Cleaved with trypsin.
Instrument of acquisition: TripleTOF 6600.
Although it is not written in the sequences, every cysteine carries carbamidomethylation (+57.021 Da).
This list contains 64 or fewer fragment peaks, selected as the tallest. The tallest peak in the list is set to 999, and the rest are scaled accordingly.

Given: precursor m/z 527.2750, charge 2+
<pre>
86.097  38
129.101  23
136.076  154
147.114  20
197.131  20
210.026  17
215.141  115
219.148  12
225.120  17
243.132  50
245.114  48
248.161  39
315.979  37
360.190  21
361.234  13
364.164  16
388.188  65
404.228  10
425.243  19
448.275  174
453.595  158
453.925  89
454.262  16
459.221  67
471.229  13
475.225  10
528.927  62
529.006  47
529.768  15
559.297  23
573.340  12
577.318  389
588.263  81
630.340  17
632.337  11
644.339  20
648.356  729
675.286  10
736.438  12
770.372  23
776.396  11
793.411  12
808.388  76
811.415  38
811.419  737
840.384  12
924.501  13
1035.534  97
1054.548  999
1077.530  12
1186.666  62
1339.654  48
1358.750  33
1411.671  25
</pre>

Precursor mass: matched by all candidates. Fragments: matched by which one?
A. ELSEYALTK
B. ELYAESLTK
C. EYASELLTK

Answer: B (ELYAESLTK).

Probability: 99%
Peak labels:
m/z 86.10: immonium L/I
m/z 129.10: y1-H2O
m/z 136.08: immonium Y
m/z 147.11: y1
m/z 215.14: a2
m/z 225.12: b2-H2O
m/z 243.13: b2
m/z 248.16: y2
m/z 388.19: b3-H2O
m/z 448.28: y4
m/z 459.22: b4-H2O
m/z 577.32: y5
m/z 588.26: b5-H2O
m/z 630.34: y6-H2O
m/z 648.36: y6
m/z 793.41: y7-H2O
m/z 811.42: y7
m/z 924.50: y8